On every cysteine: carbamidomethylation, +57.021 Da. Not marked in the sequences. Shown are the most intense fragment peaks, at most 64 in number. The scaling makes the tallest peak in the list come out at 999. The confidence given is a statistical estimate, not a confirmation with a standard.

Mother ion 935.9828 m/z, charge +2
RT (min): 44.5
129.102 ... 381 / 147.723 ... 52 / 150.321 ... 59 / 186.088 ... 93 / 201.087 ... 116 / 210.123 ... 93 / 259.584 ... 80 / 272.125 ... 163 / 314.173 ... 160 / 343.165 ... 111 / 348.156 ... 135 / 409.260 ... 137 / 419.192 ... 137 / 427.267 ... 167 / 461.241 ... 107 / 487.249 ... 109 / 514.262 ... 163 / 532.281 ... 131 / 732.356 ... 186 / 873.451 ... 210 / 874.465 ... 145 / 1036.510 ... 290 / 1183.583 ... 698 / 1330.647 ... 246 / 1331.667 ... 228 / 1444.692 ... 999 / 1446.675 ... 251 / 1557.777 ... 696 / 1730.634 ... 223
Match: NAKLNFFYQQSAVNAR (confidence 90%)
Modifications: none; Formula: C84H127N25O24; Theoretical neutral mass: 1869.9486 Da; Explained intensity: 52%; Protein's organism: Candida albicans; Order not shown by the fragments: N1-A2, Q9-R16
Peak assignments:
ion	m/z
b2	186.088
b4	427.267
y8	873.451
y9	1036.510
y10	1183.583
y11	1330.647
y12	1444.692
y13	1557.777

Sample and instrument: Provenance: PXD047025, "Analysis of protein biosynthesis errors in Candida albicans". The sample was obtained from Candida albicans. Recorded for this sample: strain: T0; genotype: wild type; material: cells; medium: YPD; time: exponential phase (OD 1.0-1.5). Protease for the digest: trypsin. The peptides were measured on Q Exactive.